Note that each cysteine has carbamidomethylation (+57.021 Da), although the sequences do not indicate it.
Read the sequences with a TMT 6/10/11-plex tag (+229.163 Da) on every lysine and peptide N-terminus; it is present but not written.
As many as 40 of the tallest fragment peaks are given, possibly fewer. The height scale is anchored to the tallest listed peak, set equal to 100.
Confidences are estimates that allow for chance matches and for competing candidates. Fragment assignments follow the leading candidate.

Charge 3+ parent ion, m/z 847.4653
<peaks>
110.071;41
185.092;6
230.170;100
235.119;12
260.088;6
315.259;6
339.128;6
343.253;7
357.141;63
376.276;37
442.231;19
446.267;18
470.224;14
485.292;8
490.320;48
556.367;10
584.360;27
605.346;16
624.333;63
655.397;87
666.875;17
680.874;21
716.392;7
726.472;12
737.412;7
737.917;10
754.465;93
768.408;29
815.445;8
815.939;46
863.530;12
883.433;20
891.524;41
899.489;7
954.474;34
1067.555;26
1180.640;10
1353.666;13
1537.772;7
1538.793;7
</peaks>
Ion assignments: 110.071 = imm H, 185.092 = internal PS, 230.170 = cleaved tag, 235.119 = internal HP, 260.088 = internal SGD, 357.141 = internal PSGD, 376.276 = y1+, 446.267 = b7++, 470.224 = internal PSGDI, 485.292 = b3+, 490.320 = y2+, 556.367 = a4+, 584.360 = b4+, 605.346 = y3+, 624.333 = b11++, 655.397 = b5+, 680.874 = b12++, 726.472 = a6+, 737.412 = b13++, 737.917 = b13++ isotope, 754.465 = b6+, 768.408 = y4+, 863.530 = a7+, 883.433 = y5+, 891.524 = b7+, 954.474 = y6+, 1067.555 = y7+, 1180.640 = y8+
Best hit: PTGVAVHPSGDIIIADYDNK
Probability: 99%
Mods: only the fixed ones
Formula: C108[13C]8H184N26[15N]2O35
Theoretical neutral mass: 2539.3688 Da
Mass error: +2.1 ppm
Share of listed intensity explained: 85%
Bonds covered: 14 of 19
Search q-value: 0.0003
Observed mass: 2539.374 Da

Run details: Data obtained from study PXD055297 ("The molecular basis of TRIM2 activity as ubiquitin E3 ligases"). Organisms in this study: Homo sapiens and Mus musculus. Experimental condition: method: TMT isobaric labelling, high pH reversed-phase fractionation, nanoLC-MS/MS DDA; fraction: fraction 11. For digestion, trypsin was used. Fragmentation used: HCD.